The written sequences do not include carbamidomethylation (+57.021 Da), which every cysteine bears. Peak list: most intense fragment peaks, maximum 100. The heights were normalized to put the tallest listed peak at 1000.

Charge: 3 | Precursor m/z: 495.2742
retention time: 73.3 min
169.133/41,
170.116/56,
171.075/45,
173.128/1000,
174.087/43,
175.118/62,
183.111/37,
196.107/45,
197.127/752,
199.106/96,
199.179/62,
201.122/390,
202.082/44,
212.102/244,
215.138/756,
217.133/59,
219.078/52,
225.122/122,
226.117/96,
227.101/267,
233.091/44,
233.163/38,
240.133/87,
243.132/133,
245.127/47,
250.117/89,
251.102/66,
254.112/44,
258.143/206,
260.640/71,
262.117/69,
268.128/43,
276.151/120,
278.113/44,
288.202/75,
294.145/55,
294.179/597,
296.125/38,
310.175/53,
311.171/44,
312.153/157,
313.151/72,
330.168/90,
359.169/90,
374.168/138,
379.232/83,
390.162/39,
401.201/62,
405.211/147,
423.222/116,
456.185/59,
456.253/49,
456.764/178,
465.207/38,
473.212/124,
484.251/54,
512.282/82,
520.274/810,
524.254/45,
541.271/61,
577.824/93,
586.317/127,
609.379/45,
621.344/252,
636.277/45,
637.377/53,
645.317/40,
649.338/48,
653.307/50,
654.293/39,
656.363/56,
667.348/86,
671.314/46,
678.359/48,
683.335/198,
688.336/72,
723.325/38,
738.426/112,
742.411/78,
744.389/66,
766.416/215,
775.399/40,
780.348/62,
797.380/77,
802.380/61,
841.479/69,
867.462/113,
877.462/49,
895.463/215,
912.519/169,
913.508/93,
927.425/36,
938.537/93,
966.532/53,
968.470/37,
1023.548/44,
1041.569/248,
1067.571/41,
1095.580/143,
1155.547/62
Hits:
1. EISLEAVRPNVEK	high
Modified residues: none
Calculated monoisotopic mass: 1482.8042 Da
Intensity explained: 25%
Backbone bonds with an ion: 8 of 12
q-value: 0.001
Matched peaks: a2+ at 215.138, b2-H2O+ at 225.122, b2+ at 243.132, y2-H2O+ at 258.143, y2+ at 276.151, PNV internal at 311.171, b3-H2O+ at 312.153, b3+ at 330.168, SLEA internal at 401.201, EAVR internal at 456.253, y8++ at 456.764, y9-H2O++ at 512.282, y10++ at 577.824, y5+ at 586.317, y11++ at 621.344, b7+ at 742.411, y7+ at 841.479, y8+ at 912.519, y9-H2O+ at 1023.548, y9+ at 1041.569

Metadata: Proteins were cut into peptides with trypsin. Acquisition instrument: Q Exactive.